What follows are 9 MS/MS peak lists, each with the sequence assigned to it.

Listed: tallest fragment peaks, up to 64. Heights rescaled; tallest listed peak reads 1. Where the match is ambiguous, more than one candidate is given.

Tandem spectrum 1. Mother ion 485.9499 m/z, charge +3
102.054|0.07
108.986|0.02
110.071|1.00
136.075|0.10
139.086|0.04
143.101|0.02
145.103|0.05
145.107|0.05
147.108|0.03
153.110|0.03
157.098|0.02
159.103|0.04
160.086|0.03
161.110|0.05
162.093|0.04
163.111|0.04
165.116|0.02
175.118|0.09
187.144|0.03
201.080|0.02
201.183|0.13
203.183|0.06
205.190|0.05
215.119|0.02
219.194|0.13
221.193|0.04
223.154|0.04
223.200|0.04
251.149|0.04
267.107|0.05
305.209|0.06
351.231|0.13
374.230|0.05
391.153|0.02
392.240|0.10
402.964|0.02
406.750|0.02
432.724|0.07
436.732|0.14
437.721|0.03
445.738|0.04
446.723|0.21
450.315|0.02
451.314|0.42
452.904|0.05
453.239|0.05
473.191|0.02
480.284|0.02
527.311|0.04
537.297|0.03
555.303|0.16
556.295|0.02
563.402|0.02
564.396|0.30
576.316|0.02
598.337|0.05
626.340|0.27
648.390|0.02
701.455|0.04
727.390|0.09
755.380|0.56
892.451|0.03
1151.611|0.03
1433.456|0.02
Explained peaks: {"451.314": "y(1) +K(itraq8)", "564.396": "y(2) +L", "701.455": "y(3) +H", "351.231": "y(3)^2", "392.240": "b(1) +(itraq8)-S", "555.303": "b(2) +Y", "626.340": "b(3) +A", "755.380": "b(4) +E", "446.723": "b(5)^2 +H", "406.750": "y(4)-H2O^2", "537.297": "b(2)-H2O", "437.721": "b(5)-H2O^2", "527.311": "a(2)", "727.390": "a(4)", "223.154": "internal-HL-CO", "251.149": "internal-HL", "267.107": "internal-EH", "102.054": "immonium E", "110.071": "immonium H", "136.075": "immonium Y", "305.209": "intact tag"}
Matches:
  (itraq8)-SYAEHLK(itraq8) - 99%
Theoretical neutral mass: 1454.8343 Da; Precursor error: -4.4 ppm; Cleavages seen: 6 of 6; Precursor neutral mass: 1454.828 Da

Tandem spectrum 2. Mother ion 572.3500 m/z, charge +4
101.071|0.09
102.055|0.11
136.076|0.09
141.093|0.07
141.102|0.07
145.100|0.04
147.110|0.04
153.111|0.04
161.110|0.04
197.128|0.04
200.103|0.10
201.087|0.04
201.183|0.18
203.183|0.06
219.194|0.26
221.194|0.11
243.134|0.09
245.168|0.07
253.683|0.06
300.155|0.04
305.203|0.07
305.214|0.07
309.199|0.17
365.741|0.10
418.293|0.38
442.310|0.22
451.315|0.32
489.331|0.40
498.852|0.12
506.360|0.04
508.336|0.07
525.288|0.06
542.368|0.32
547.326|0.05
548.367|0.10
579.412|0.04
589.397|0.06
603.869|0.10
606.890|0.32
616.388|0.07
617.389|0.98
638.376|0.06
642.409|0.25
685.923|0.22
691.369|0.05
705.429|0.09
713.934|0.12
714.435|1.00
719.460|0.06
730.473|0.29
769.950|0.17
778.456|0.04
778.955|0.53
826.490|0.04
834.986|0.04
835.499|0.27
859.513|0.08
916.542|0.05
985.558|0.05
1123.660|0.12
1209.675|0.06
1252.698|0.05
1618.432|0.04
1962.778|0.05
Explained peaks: {"451.315": "y(1) +K(itraq8)", "442.310": "y(2)^2 +K(itraq8)", "498.852": "y(3)^2 +I", "542.368": "y(4)^2 +S", "606.890": "y(5)^2 +E", "642.409": "y(6)^2 +A", "685.923": "y(7)^2 +S", "714.435": "y(8)^2 +G", "778.955": "y(9)^2 +E", "835.499": "y(10)^2 +L", "418.293": "b(1) +(itraq8)-L", "489.331": "b(2) +A", "617.389": "b(3) +Q", "730.473": "b(4) +L", "859.513": "b(5) +E", "916.542": "b(6) +G", "705.429": "y(8)-H2O^2", "769.950": "y(9)-H2O^2", "826.490": "y(10)-H2O^2", "985.558": "b(7)-H2O", "589.397": "a(3)", "200.103": "internal-AQ", "201.087": "internal-AE", "243.134": "internal-LE", "300.155": "internal-LEG", "101.071": "immonium Q", "102.055": "immonium E", "305.214": "intact tag"}
Matches:
  (itraq8)-LAQLEGSAESIK(itraq8)K(itraq8) - 99%
Theoretical neutral mass: 2285.3723 Da; Precursor error: -0.6 ppm; Cleavages seen: 12 of 12; Precursor neutral mass: 2285.371 Da

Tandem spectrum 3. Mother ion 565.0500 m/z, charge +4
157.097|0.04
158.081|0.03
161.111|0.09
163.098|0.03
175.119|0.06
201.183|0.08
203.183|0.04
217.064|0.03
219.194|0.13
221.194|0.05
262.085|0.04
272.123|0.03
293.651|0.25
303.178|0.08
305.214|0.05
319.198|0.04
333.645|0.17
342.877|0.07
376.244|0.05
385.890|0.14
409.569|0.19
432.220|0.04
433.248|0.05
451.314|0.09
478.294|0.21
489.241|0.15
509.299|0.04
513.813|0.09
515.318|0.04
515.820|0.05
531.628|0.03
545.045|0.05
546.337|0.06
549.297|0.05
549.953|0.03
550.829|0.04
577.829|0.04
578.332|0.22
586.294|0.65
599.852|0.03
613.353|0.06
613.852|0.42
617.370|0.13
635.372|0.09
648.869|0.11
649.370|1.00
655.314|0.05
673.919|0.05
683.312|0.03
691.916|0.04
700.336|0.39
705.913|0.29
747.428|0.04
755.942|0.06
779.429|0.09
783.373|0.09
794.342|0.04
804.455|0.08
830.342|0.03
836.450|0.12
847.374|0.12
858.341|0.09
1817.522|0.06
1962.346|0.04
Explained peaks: {"175.119": "y(1) +R", "303.178": "y(2) +Q", "432.220": "y(3) +E", "489.241": "y(4) +G", "586.294": "y(5) +P", "293.651": "y(5)^2", "700.336": "y(6) +N", "847.374": "y(7) +M(ox)", "376.244": "b(1) +(itraq8)-A", "478.294": "b(3)^2 +M(ox)K(itraq8)", "513.813": "b(4)^2 +A", "578.332": "b(5)^2 +E", "613.852": "b(6)^2 +A", "649.370": "b(7)^2 +A", "705.913": "b(8)^2 +I", "779.429": "b(9)^2 +M(ox)", "836.450": "b(10)^2 +N", "683.312": "y(6)-NH3", "783.373": "y(7)-CH4SO", "830.342": "y(7)-NH3", "262.085": "internal-M(ox)N", "272.123": "internal-AEA", "305.214": "intact tag"}
Matches:
  (itraq8)-AM(ox)K(itraq8)AEAAIM(ox)NPGEQR - 99%
Theoretical neutral mass: 2256.1816 Da; Precursor error: -4.7 ppm; Cleavages seen: 13 of 14; Precursor neutral mass: 2256.171 Da

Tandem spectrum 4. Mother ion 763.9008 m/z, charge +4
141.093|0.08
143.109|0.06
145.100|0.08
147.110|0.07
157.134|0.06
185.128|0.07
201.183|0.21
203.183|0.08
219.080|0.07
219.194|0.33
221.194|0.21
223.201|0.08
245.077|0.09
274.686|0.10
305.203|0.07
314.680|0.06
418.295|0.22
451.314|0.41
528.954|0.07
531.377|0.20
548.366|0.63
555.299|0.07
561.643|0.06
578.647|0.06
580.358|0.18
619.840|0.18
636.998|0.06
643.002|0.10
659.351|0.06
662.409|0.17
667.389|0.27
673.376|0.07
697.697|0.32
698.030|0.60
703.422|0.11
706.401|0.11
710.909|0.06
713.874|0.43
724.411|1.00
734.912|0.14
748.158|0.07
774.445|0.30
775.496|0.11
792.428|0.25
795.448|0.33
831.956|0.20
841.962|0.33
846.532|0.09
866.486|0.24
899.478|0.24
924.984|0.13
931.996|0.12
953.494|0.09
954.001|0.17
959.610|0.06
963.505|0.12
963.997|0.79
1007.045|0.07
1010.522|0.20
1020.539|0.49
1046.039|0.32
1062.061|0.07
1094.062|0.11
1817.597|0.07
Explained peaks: {"451.314": "y(1) +K(itraq8)", "580.358": "y(2) +E", "667.389": "y(3) +S", "724.411": "y(4) +G", "795.448": "y(5) +A", "866.486": "y(6) +A", "418.295": "b(1) +(itraq8)-L", "531.377": "b(2) +I", "703.422": "b(4) +GD", "734.912": "b(8)^2", "792.428": "b(9)^2 +D", "841.962": "b(10)^2 +V", "899.478": "b(11)^2 +N(deam)", "963.997": "b(12)^2 +E", "1020.539": "b(13)^2 +L", "1094.062": "b(14)^2 +M(ox)", "706.401": "y(4)-H2O", "219.080": "internal-M(ox)A", "245.077": "internal-N(deam)E"}
Matches:
  (itraq8)-LIGDM(ox)EGK(itraq8)DVN(deam)ELM(ox)AAGSEK(itraq8) - 90%
Theoretical neutral mass: 3051.5872 Da; Precursor error: -4.3 ppm; Cleavages seen: 15 of 19; Precursor neutral mass: 3051.574 Da

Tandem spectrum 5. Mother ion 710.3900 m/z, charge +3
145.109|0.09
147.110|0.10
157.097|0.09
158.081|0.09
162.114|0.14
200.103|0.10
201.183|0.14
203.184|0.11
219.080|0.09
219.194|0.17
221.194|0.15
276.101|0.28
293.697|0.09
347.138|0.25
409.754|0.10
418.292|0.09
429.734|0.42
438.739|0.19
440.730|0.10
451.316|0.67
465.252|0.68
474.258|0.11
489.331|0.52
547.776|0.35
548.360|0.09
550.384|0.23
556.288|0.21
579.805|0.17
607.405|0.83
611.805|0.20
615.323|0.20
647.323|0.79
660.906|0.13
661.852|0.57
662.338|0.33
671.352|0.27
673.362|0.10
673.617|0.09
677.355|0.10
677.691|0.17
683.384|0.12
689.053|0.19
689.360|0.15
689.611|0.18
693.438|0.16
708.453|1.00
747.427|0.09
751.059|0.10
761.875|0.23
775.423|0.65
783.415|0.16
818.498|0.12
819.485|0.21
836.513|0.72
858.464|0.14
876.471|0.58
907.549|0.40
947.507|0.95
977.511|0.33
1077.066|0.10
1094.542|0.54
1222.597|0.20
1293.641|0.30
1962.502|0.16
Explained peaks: {"451.316": "y(1) +K(itraq8)", "550.384": "y(2) +V", "607.405": "y(3) +G", "708.453": "y(4) +T", "836.513": "y(5) +Q", "907.549": "y(6) +A", "662.338": "b(4)", "775.423": "b(5) +I", "876.471": "b(6) +T", "947.507": "b(7) +A", "1094.542": "b(8) +M(ox)", "1222.597": "b(9) +Q", "1293.641": "b(10) +A", "818.498": "y(5)-H2O", "819.485": "y(5)-NH3", "409.754": "y(5)-H2O^2", "858.464": "b(6)-H2O", "747.427": "a(5)", "689.053": "precursor-CH4SO^3", "157.097": "internal-GV", "200.103": "internal-QA", "219.080": "internal-AM(ox)", "276.101": "internal-M(ox)Q", "347.138": "internal-AM(ox)Q"}
Matches:
  (itraq8)-GGENITAM(ox)QAQTGVK(itraq8) - 99%
Theoretical neutral mass: 2128.1408 Da; Precursor error: +3.5 ppm; Cleavages seen: 11 of 14; Precursor neutral mass: 2128.148 Da

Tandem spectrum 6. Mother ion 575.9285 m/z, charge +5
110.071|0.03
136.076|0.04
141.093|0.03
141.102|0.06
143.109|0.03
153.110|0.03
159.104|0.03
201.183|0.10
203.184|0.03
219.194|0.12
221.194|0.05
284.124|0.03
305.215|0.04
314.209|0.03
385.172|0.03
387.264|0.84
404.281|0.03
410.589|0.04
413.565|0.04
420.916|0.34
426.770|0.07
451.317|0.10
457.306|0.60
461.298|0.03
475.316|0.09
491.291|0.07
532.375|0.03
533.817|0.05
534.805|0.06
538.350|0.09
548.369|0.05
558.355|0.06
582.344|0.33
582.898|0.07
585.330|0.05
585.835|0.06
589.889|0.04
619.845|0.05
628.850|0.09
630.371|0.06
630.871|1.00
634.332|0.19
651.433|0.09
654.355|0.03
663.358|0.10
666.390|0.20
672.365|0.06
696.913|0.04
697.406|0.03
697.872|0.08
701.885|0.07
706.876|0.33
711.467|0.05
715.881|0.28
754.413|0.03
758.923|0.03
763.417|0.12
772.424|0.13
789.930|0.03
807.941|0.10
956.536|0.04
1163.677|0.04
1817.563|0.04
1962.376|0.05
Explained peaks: {"634.332": "y(5)", "533.817": "y(6)^2 +K(itraq8)", "1163.677": "y(7) +P", "582.344": "y(7)^2", "630.871": "y(8)^2 +P", "420.916": "y(8)^3", "666.390": "y(9)^2 +A", "426.770": "b(2)^2 +(itraq8)-K(itraq8)D", "491.291": "b(3)^2 +E", "534.805": "b(4)^2 +S", "585.330": "b(5)^2 +T", "628.850": "b(6)^2 +S", "672.365": "b(7)^2 +S", "715.881": "b(8)^2 +S", "772.424": "b(9)^2 +L", "807.941": "b(10)^2 +A", "619.845": "b(6)-H2O^2", "663.358": "b(7)-H2O^2", "706.876": "b(8)-H2O^2", "763.417": "b(9)-H2O^2", "305.215": "intact tag", "585.835": "b(5)^2 13C"}
Matches:
  (itraq8)-K(itraq8)DESTSSSLAPPK(itraq8)PTNFR via the M+1 peak - 99%
Theoretical neutral mass: 2873.6015 Da; Cleavages seen: 12 of 17; Precursor neutral mass: 2874.606 Da (M+1 peak)

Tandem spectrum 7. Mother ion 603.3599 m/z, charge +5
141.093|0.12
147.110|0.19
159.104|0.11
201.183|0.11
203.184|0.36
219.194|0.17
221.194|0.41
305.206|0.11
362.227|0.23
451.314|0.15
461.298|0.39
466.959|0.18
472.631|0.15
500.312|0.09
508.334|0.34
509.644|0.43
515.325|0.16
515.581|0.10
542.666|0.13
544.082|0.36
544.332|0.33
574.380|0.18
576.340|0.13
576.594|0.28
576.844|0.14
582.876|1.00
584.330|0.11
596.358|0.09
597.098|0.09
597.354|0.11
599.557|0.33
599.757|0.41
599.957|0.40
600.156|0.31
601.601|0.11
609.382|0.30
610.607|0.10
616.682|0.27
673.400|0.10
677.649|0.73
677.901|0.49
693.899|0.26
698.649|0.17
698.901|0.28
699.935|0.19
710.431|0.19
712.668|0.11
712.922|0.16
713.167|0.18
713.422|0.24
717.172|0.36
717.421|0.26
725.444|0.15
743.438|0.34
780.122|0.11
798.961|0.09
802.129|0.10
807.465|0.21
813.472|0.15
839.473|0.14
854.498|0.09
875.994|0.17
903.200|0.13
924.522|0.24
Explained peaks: {"451.314": "y(1) +K(itraq8)", "508.334": "y(2) +G", "609.382": "y(3) +T", "710.431": "y(4) +T", "839.473": "y(5) +E", "693.899": "y(7)^2 +K(itraq8)D", "743.438": "y(8)^2 +V", "807.465": "y(9)^2 +Q", "875.994": "y(10)^2 +H", "584.330": "y(10)^3", "924.522": "y(11)^2 +P", "616.682": "y(11)^3", "362.227": "b(1) +(itraq8)-G", "461.298": "b(2) +V", "574.380": "b(3) +L", "582.876": "b(6)^2 +TGK(itraq8)", "699.935": "b(8)^2 +PH", "466.959": "b(8)^3", "509.644": "b(9)^3 +Q", "542.666": "b(10)^3 +V", "854.498": "b(16)^3", "798.961": "y(9)-NH3^2", "599.557": "precursor-H2O^5", "599.757": "precursor-NH3^5", "305.206": "intact tag", "599.957": "precursor-NH3^5 13C", "600.156": "precursor-NH3^5 13C2"}
Matches:
  (itraq8)-GVLTGK(itraq8)PHQVK(itraq8)DETTGK(itraq8) via the M+1 peak - 98%
Theoretical neutral mass: 3010.7850 Da; Cleavages seen: 13 of 16; Precursor neutral mass: 3011.763 Da (M+1 peak)

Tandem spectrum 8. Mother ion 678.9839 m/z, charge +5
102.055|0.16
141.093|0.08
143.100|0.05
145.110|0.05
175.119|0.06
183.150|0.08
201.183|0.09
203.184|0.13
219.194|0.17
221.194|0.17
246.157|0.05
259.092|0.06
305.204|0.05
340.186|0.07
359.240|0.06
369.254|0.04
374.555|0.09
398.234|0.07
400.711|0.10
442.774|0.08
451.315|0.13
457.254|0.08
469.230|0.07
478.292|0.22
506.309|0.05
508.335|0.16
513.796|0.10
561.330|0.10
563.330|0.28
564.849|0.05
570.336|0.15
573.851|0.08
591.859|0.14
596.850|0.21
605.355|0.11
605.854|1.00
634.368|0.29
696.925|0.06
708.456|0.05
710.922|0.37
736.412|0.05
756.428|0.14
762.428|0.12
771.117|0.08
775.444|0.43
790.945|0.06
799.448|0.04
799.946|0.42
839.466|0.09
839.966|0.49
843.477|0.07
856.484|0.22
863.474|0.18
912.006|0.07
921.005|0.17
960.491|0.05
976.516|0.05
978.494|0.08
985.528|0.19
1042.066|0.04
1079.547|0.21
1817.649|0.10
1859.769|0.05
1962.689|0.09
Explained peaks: {"175.119": "y(1) +R", "246.157": "y(2) +A", "359.240": "y(3) +I", "506.309": "y(4) +F", "563.330": "y(5) +G", "634.368": "y(6) +A", "762.428": "y(7) +Q", "863.474": "y(8) +T", "978.494": "y(9) +D", "1079.547": "y(10) +T", "756.428": "y(11)^2 +K(itraq8)", "799.946": "y(12)^2 +S", "856.484": "y(13)^2 +L", "921.005": "y(14)^2 +E", "985.528": "y(15)^2 +E", "1042.066": "y(16)^2 +L", "369.254": "b(1)^2 +(itraq8)-K(itraq8)", "442.774": "b(2)^2 +M(ox)", "478.292": "b(3)^2 +A", "570.336": "b(5)^2 +PS", "605.854": "b(6)^2 +A", "710.922": "b(8)^2 +PL", "775.444": "b(9)^2 +E", "839.966": "b(10)^2 +E", "771.117": "b(13)^3 +LSK(itraq8)", "960.491": "y(9)-H2O", "790.945": "y(12)-H2O^2", "912.006": "y(14)-H2O^2", "976.516": "y(15)-H2O^2", "561.330": "b(5)-H2O^2", "596.850": "b(6)-H2O^2", "259.092": "internal-EE", "340.186": "internal-PLE", "469.230": "internal-PLEE", "736.412": "internal-SK(itraq8)TD", "102.055": "immonium E"}
Matches:
  (itraq8)-K(itraq8)M(ox)APSAPLEELSK(itraq8)TDTQAGFIAR via the M+1 peak - 99%
Theoretical neutral mass: 3388.8793 Da; Cleavages seen: 21 of 22; Precursor neutral mass: 3389.883 Da (M+1 peak)

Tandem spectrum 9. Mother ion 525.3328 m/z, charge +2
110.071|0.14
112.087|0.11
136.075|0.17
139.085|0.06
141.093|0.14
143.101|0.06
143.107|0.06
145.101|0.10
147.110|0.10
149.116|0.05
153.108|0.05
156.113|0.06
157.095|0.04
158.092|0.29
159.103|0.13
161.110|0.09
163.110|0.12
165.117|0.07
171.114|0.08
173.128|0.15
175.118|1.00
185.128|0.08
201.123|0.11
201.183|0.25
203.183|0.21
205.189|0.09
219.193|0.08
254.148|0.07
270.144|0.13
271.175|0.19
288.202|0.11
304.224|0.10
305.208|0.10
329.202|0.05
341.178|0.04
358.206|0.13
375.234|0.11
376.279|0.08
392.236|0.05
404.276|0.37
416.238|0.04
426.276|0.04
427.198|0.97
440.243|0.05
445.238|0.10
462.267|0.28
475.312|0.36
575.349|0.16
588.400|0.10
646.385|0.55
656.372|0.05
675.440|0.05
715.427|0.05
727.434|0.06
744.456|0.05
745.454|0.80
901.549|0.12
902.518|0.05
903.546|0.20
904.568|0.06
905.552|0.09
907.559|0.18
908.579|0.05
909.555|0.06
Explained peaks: {"175.118": "y(1) +R", "288.202": "y(2) +L", "375.234": "y(3) +S", "462.267": "y(4) +S", "575.349": "y(5) +L", "646.385": "y(6) +A", "404.276": "b(1) +(itraq8)-V", "475.312": "b(2) +A", "588.400": "b(3) +L", "158.092": "y(1)-NH3", "271.175": "y(2)-NH3", "358.206": "y(3)-NH3", "445.238": "y(4)-NH3", "744.456": "b(5)-H2O", "112.087": "immonium R-NH3", "305.208": "intact tag"}
Matches:
  (itraq8)-VALSSLR - 99%
Theoretical neutral mass: 1048.6547 Da; Precursor error: -3.5 ppm; Cleavages seen: 6 of 6; Precursor neutral mass: 1048.651 Da

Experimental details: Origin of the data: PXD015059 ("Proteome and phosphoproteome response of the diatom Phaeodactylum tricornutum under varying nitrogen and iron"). The sample originates from Phaeodactylum tricornutum. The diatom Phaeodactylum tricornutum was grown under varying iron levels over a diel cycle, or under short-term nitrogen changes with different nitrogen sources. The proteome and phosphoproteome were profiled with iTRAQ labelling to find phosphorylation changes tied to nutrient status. The peptides were measured on LTQ Orbitrap Velos.